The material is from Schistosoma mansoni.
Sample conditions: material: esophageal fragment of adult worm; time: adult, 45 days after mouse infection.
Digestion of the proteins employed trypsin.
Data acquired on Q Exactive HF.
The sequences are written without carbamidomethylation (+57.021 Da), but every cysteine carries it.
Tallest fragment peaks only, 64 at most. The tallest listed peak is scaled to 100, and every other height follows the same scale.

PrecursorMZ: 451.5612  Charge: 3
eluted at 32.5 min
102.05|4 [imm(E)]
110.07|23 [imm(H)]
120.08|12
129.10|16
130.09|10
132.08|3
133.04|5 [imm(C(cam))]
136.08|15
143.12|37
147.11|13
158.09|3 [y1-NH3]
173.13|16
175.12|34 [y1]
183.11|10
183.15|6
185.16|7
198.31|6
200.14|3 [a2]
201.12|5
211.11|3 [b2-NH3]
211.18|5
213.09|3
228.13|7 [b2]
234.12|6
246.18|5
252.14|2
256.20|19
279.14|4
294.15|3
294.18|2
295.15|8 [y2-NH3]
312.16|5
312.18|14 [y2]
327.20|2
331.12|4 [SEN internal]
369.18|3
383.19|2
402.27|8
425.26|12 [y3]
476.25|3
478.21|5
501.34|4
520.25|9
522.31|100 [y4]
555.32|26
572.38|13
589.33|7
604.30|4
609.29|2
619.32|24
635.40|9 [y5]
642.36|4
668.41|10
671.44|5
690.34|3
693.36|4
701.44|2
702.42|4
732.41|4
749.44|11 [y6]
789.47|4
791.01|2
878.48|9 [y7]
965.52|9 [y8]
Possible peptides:
- LNCSENLPIHR [confident]
Modifications: only the fixed ones
Molecular formula: C56H93N19O18S
Calculated mass: 1351.6667 Da
Precursor error: -3.6 ppm
Explained intensity: 41%
Backbone bonds with an ion: 9 of 10
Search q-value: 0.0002
Protein: Putative vacuolar protein sorting 26, vps26 (A0A3Q0KV65)
Measured neutral mass: 1351.662 Da
Order not fixed by the main ion series: L1-N2